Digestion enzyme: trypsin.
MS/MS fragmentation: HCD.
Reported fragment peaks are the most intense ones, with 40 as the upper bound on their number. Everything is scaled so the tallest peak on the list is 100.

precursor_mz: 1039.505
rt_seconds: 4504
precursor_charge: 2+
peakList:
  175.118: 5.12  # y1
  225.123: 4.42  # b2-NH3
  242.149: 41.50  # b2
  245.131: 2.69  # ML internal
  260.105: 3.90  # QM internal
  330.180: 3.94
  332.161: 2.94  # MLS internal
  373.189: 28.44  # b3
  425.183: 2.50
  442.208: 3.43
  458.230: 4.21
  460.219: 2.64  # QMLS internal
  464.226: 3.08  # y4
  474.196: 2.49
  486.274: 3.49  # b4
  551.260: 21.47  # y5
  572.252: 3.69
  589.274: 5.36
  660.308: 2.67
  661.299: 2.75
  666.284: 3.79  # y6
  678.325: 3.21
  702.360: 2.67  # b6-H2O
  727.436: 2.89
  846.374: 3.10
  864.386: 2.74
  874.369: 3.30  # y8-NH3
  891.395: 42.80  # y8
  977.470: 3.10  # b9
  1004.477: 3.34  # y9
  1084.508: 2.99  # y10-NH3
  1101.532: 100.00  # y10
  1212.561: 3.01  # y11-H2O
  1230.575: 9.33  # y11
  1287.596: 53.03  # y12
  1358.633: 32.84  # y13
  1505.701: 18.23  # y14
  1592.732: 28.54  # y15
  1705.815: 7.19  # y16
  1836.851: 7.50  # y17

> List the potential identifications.
IQMLSFAGEPLPQN(+0.98)SSMAR
Estimated confidence: secure

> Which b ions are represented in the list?
b2, b3, b4 and b9.

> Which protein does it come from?
Amine oxidase [copper-containing] 3 (AOC3, Q16853), residues 605 to 623.

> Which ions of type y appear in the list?
y1, y4, y5, y6, y8, y9, y10, y11, y12, y13, y14, y15, y16 and y17.